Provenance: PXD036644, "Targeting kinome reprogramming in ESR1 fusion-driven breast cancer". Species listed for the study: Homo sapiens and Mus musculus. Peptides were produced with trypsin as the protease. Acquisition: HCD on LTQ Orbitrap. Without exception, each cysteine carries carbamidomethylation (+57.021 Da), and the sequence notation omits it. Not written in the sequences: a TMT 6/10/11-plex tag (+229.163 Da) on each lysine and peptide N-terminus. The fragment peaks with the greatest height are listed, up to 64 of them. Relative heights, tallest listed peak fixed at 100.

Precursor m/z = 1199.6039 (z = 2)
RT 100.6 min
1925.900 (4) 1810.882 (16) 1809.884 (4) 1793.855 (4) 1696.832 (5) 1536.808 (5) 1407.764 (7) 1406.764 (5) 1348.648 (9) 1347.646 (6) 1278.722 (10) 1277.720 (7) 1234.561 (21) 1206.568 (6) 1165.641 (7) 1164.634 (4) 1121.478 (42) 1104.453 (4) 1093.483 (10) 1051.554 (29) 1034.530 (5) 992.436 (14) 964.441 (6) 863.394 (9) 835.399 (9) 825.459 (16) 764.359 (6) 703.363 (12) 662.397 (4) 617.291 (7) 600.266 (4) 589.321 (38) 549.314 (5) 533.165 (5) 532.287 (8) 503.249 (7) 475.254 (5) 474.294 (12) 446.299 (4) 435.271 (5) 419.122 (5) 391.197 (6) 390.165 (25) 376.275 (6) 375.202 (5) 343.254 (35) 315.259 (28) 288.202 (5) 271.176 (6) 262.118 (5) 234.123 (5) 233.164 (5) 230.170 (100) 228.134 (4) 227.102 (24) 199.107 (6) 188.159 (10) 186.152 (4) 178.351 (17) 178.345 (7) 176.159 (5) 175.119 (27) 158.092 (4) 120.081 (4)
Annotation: 175.12 y1; 288.20 y2; 435.27 y3; 549.31 y4; 662.40 y5; 825.46 y6; 1051.55 y8; 1164.63 y9; 1277.72 y10; 1406.76 y11; 1809.88 y14; 343.25 b1; 474.29 b2; 589.32 b3; 703.36 b4; 863.39 b5; 992.44 b6; 1121.48 b7; 1234.56 b8; 1347.65 b9; 158.09 y1-NH3; 271.18 y2-NH3; 532.29 y4-NH3; 1034.53 y8-NH3; 1104.45 b7-NH3; 315.26 a1; 446.30 a2; 835.40 a5; 964.44 a6; 1093.48 a7; 1206.57 a8; 199.11 int(PE-CO); 227.10 int(PE); 228.13 int(LN); 234.12 int(NF-CO); 262.12 int(NF); 375.20 int(LNF); 390.17 int(PEY); 391.20 int(YLN); 419.12 int(CEE); 503.25 int(IPEY); 533.17 int(NCEE); 617.29 int(PEYLN); 764.36 int(PEYLNF); 120.08 immonium F; 230.17 intact tag; 1278.72 y10 iso1; 1348.65 b9 iso1; 1407.76 y11 iso1
Likeliest peptide: IMDNCEELIPEYLNFIR (high)
Calculated monoisotopic mass: 2397.1911 Da
Intensity explained: 86%
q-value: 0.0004
Order taken from the database: P10-E11